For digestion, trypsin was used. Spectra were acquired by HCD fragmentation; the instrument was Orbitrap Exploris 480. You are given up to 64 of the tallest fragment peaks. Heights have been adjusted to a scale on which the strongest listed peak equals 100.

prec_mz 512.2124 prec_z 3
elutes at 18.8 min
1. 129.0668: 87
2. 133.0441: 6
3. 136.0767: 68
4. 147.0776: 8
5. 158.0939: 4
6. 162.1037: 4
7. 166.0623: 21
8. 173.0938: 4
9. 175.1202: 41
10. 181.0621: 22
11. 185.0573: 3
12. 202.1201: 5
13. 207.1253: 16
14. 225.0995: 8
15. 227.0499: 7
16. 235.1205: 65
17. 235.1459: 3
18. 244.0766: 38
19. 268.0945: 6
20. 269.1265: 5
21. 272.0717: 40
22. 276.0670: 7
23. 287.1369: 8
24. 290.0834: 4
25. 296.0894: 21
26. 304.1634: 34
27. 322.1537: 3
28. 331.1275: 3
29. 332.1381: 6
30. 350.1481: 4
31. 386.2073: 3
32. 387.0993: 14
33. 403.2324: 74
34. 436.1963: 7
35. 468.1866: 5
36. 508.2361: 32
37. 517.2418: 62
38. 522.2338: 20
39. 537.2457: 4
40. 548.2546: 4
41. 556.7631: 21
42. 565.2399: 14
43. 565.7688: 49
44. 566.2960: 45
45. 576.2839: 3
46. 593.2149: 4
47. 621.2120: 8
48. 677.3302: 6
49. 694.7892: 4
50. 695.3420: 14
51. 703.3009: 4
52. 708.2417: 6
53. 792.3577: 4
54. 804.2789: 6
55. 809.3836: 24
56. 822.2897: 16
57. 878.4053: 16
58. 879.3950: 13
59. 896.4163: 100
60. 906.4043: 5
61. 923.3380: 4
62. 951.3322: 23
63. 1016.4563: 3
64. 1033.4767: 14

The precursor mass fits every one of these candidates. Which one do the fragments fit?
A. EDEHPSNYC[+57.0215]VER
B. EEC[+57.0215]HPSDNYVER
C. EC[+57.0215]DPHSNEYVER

Answer: C, EC[+57.0215]DPHSNEYVER. Series b and y, matched ions: 5 for A, 6 for B and 13 for C.

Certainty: 0.99
Peaks accounted for:
imm C(cam) 133.04
imm Y 136.08
y1-NH3+ 158.09
y1+ 175.12
y3++ 202.12
PH-CO internal 207.13
HS internal 225.10
PH internal 235.12
b2-H2O+ 272.07
C[+57.0215]D internal 276.07
y2-NH3+ 287.14
b2+ 290.08
y2+ 304.16
PHS internal 322.15
SNE internal 331.13
DPH internal 350.15
y3-NH3+ 386.21
b3-H2O+ 387.10
y3+ 403.23
PHSN internal 436.20
HSNE internal 468.19
y8-H2O++ 508.24
y8++ 517.24
y9-H2O++ 556.76
PHSNE internal 565.24
y9++ 565.77
y4+ 566.30
b5-H2O+ 621.21
y5-H2O+ 677.33
y11-NH3++ 694.79
y5+ 695.34
y11++ 703.30
b6-H2O+ 708.24
y6-NH3+ 792.36
y6+ 809.38
b7-H2O+ 822.29
y7-H2O+ 878.41
y7-NH3+ 879.40
y7+ 896.42
b8-H2O+ 951.33
y8-NH3+ 1016.46
y8+ 1033.48